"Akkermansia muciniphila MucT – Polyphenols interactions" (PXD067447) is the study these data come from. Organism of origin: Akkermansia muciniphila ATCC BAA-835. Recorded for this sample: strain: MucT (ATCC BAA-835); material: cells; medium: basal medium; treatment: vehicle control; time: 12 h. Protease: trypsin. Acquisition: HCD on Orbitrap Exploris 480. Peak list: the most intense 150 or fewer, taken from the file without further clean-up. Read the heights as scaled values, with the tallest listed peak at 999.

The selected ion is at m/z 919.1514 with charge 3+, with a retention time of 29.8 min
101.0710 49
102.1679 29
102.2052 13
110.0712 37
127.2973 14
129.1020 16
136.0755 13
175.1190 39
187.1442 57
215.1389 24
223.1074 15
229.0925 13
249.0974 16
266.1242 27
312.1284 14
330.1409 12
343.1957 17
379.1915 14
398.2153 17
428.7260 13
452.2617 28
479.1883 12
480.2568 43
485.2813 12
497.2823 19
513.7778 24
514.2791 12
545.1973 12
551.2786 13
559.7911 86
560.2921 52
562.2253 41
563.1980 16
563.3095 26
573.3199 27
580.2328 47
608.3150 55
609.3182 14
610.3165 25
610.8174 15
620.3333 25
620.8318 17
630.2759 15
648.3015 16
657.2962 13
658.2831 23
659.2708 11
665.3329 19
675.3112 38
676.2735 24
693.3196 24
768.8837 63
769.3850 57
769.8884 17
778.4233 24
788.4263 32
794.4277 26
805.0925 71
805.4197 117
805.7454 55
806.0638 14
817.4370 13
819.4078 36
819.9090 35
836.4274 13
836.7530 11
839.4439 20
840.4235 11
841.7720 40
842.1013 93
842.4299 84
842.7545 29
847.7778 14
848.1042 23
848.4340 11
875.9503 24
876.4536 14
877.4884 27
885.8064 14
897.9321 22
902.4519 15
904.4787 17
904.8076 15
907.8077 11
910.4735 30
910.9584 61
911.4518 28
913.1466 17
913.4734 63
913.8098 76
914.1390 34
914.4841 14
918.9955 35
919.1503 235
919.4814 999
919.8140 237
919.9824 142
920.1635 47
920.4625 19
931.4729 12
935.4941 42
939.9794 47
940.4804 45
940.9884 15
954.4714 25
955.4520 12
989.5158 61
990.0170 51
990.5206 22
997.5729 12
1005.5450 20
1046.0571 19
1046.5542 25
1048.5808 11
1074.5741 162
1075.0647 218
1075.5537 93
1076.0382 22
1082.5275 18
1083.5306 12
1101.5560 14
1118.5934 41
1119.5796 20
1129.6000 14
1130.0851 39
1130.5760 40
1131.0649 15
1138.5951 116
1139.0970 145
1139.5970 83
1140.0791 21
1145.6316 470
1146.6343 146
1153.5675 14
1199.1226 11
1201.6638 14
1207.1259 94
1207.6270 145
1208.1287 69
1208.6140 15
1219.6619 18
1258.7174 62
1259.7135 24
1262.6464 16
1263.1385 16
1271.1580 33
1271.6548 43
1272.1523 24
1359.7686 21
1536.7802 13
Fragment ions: 175.1190 -> y1, 398.2153 -> y6^2+, 559.7911 -> y9^2+, 610.3165 -> y10^2+, 768.8837 -> y13^2+, 819.4078 -> y14^2+, 875.9503 -> y15^2+, 939.9794 -> y16^2+, 989.5158 -> y17^2+, 1046.0571 -> y18^2+, 1074.5741 -> y19^2+, 1138.5951 -> y20^2+, 1207.1259 -> y21^2+, 1271.1580 -> y22^2+, 847.7778 -> y22^3+, 215.1389 -> b2, 343.1957 -> b3, 480.2568 -> b4, 608.3150 -> b5, 665.3329 -> b6, 778.4233 -> b7, 877.4884 -> b8, 1005.5450 -> b9, 1101.5560 -> y9-17, 551.2786 -> y9-17^2+, 931.4729 -> y16-17^2+, 1129.6000 -> y20-18^2+, 1130.0851 -> y20-17^2+, 1262.6464 -> y22-17^2+, 1201.6638 -> b11-18, 187.1442 -> a2, 452.2617 -> a4, 913.1466 -> prec-18^3+, 913.4734 -> prec-17^3+, 919.1503 -> prec^3+, 266.1242 -> internal-QH, 101.0710 -> Q immonium, 110.0712 -> H immonium, 136.0755 -> Y immonium, 560.2921 -> y9^2+ 13C, 609.3182 -> b5 13C, 610.8174 -> y10^2+ 13C, 769.3850 -> y13^2+ 13C, 769.8884 -> y13^2+ 13C2, 819.9090 -> y14^2+ 13C, 876.4536 -> y15^2+ 13C, 913.8098 -> prec-17^3+ 13C, 914.1390 -> prec-17^3+ 13C2, 940.4804 -> y16^2+ 13C, 940.9884 -> y16^2+ 13C2, 990.0170 -> y17^2+ 13C, 990.5206 -> y17^2+ 13C2, 1046.5542 -> y18^2+ 13C, 1139.0970 -> y20^2+ 13C, 1139.5970 -> y20^2+ 13C2, 1207.6270 -> y21^2+ 13C, 1208.1287 -> y21^2+ 13C2, 1263.1385 -> y22-17^2+ 13C, 1271.6548 -> y22^2+ 13C, 1272.1523 -> y22^2+ 13C2
Best match: TLQHQGLVQITPGYTPPEFYPGRR
Match confidence: firm, 99%
Mods: none
Precursor error: +3.0 ppm
Intensity explained: 38%
Cleavages seen: 14 of 23
Protein: Serine/threonine protein kinase (Amuc_1994, B2UP34)
Position in protein: 192-215